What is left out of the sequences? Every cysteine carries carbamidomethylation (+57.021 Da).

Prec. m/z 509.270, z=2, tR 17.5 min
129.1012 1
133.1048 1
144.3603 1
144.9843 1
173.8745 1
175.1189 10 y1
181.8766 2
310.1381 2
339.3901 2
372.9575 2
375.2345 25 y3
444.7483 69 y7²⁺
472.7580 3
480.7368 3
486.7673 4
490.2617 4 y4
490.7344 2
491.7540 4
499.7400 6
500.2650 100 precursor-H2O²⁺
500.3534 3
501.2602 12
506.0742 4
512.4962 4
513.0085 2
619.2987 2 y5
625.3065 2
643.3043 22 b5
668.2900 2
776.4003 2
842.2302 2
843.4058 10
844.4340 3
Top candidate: ELREDSIR (0.99)
Molecular formula: C41H72N14O16 | Calculated monoisotopic mass: 1016.5251 Da | Matched intensity: 74% | Neutral mass: 1016.525 Da | Residues the ladder does not order: L2-R3, S6-I7

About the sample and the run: Sample conditions: run type: standard. Precursors were fragmented using HCD. No biological sample was used; the peptides were synthesised.